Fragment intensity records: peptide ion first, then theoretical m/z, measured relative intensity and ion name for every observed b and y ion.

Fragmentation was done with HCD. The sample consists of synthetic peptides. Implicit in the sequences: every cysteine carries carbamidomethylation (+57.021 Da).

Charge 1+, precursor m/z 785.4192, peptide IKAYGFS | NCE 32
680.377  68 "b6"
672.335  62 "y6"
544.240  31 "y5"
533.308  28 "b5"
476.287  48 "b4"
473.203  45 "y4"
313.223  94 "b3"
310.140  34 "y3"
253.118  48 "y2"
242.186  100 "b2"

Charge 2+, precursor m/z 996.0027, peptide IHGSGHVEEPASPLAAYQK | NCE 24
1303.653  25 "y12"
1045.568  50 "y10"
946.438  50 "b9"
870.931  100 "y17++"
817.395  25 "b8"
688.353  25 "b7"

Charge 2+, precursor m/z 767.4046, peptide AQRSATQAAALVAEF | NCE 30
1239.680  11 "b13"
1168.643  19 "b12"
1069.575  31 "b11"
956.491  42 "b10"
885.454  12 "b9"
814.417  7 "b8"
743.379  5 "b7"
620.344  1 "b13++"
615.321  2 "b6"
584.825  12 "b12++"
578.318  1 "y5"
535.291  37 "b11++"
514.273  4 "b5"
478.749  100 "b10++"
465.234  4 "y4"
443.236  57 "b4"
407.712  15 "b8++"
372.193  2 "b7++"
366.166  6 "y3"
356.204  2 "b3"
295.129  7 "y2"
200.103  2 "b2"
166.086  8 "y1"

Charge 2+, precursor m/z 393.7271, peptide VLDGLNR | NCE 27
687.378  25 "y6"
574.294  100 "y5"
459.267  37 "y4"
402.246  2 "y3"
344.193  1 "y6++"
328.187  1 "b3"
289.162  2 "y2"
213.160  13 "b2"
175.119  6 "y1"

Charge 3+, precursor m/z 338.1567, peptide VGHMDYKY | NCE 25
719.307  27 "y5"
703.287  2 "b6"
588.266  9 "y4"
540.224  3 "b5"
473.239  18 "y3"
457.197  100 "y7++"
428.687  10 "y6++"
425.197  5 "b4"
310.176  18 "y2"
294.156  7 "b3"
182.081  31 "y1"
147.582  1 "b3++"

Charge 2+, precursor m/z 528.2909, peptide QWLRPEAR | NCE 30
881.463  11 "b7"
810.426  60 "b6"
741.437  3 "y6"
681.383  4 "b5"
628.353  1 "y5"
584.330  7 "b4"
472.251  34 "y4"
464.262  5 "y7++"
441.235  2 "b7++"
428.229  3 "b3"
371.222  4 "y6++"
315.145  4 "b2"
246.156  100 "y2"
175.119  27 "y1"

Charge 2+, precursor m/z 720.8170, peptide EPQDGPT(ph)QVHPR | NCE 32
1086.473  7 "y9"
971.446  18 "y8"
656.296  7 "y11++"
636.358  21 "y5"
508.299  18 "y4"
486.227  11 "y8++"
409.231  53 "y3"
272.172  100 "y2"
175.119  16 "y1"